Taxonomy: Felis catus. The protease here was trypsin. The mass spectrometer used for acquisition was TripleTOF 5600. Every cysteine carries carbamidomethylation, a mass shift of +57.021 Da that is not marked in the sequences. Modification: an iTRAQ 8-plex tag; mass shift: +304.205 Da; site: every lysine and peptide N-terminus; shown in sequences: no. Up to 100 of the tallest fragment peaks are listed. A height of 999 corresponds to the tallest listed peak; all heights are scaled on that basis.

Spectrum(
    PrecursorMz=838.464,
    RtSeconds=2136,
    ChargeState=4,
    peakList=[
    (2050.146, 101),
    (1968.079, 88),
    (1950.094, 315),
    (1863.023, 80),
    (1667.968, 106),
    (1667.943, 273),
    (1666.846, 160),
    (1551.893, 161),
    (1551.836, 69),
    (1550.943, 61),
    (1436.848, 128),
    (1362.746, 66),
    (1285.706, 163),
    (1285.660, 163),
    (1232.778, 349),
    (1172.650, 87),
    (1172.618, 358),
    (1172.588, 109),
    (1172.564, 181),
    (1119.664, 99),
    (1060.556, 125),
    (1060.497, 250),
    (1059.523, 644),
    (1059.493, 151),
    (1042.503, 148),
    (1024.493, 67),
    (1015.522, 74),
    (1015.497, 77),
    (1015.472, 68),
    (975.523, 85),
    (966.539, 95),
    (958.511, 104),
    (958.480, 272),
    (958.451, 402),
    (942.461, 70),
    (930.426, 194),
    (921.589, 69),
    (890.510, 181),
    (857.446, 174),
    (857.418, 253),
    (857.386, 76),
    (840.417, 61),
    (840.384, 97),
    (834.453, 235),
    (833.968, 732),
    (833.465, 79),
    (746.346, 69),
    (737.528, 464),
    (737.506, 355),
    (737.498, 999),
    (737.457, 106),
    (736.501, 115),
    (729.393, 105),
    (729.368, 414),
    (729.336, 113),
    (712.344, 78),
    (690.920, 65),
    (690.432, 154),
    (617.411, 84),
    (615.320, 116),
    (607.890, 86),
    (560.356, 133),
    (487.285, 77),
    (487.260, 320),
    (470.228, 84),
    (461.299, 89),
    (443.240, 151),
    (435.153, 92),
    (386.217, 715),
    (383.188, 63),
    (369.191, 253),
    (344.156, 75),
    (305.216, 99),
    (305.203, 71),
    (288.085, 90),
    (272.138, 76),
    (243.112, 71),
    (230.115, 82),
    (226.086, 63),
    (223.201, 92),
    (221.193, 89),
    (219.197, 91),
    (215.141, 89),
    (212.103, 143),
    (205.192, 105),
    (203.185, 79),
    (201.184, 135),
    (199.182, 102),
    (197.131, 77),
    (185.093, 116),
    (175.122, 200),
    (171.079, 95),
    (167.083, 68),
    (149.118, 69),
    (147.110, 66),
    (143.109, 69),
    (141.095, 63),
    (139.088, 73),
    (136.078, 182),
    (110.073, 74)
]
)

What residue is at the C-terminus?
R (arginine).

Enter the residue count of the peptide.
Peptide length = 25 residues.

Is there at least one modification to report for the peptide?
The answer is no.

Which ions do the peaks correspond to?
167.083 int PS-H2O, 175.122 y1, 185.093 int PS, 212.103 int PN, 230.115 int TQ, 272.138 y2-NH3, 344.156 int TQN, 369.191 y3-NH3, 386.217 y3, 461.299 b3^2, 470.228 y4-NH3, 487.260 y4, 560.356 b5^2, 607.890 b6-H2O^2, 615.320 y5, 690.432 b7^2, 712.344 y6-NH3, 729.368 y6, 737.506 b1, 833.465 b10^2, 833.968 parent-H2O^4, 834.453 y15-H2O^2, 840.384 y7-NH3, 857.418 y7, 921.589 b3, 958.480 y8, 1042.503 y9-NH3, 1059.523 y9, 1172.588 y10, 1232.778 b6, 1285.706 y11, 1436.848 b8, 1550.943 b9, 1863.023 b12-NH3, 1950.094 b13-NH3

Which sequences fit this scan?
KPSPTLFGNDITSVLITTQNQTPNR
ID confidence: very high, 99%

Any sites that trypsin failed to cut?
There are none.

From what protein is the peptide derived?
P-type domain-containing protein (SI, A0ABI7WVT0), residues 135 to 159.

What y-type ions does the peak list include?
y1, y3, y4, y5, y6, y7, y8, y9, y10 and y11.

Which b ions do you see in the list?
b1, b3, b5, b6, b7, b8, b9 and b10.